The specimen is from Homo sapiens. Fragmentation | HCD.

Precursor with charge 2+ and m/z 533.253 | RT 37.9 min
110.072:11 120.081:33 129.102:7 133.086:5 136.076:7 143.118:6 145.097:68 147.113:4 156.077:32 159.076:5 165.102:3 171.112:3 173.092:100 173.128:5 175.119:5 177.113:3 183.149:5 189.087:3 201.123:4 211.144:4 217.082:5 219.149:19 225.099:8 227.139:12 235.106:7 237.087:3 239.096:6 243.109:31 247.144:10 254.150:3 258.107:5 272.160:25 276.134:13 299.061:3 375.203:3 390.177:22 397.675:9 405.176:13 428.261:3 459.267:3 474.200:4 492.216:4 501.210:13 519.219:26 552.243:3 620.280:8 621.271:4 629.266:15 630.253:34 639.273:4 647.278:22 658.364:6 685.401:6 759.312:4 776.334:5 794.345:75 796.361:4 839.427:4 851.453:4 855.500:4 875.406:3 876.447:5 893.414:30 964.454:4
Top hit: TAVFQEFSH (prob. 0.99)
Chemical formula: C49H68N12O15
Calculated monoisotopic mass: 1064.4927 Da
Cleavages seen: 8 of 8
Species: Homo sapiens
Annotation:
156.08	y1
243.11	y2
390.18	y3
519.22	y4
647.28	y5
794.35	y6
397.68	y6 2+
893.41	y7
964.45	y8
173.09	b2
272.16	b3
225.10	y2-H2O
501.21	y4-H2O
629.27	y5-H2O
630.25	y5-NH3
776.33	y6-H2O
875.41	y7-H2O
254.15	b3-H2O
145.10	a2
143.12	int AV-CO
171.11	int AV
219.15	int VF-CO
235.11	int FS
247.14	int VF
258.11	int QE
276.13	int FQ
375.20	int VFQ
405.18	int FQE
552.24	int FQEF
110.07	immonium H
120.08	immonium F